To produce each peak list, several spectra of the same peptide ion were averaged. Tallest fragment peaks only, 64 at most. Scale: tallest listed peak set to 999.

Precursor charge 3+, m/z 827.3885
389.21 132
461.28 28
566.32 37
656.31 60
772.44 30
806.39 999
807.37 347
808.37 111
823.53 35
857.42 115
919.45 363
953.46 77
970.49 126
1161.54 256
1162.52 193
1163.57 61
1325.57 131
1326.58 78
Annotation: 389.21 y3, 461.28 b5, 772.44 b14-H2O^2, 806.39 y7, 807.37 y7 13C, 857.42 b9, 919.45 y8, 953.46 b10-NH3, 970.49 b10, 1161.54 y10, 1162.52 y10 13C
Possible sequences:
1. SNN[Deamidated]GSSPLVLWYNQLGMNDVDR, 0.75
2. SN[Deamidated]NGSSPLVLWYNQLGMNDVDR, 0.15
Too few site-determining ions to place the modification firmly.

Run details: Organism(s): Escherichia coli. Fragmented by HCD. MS2 resolution: low (0.5 m/z tolerance).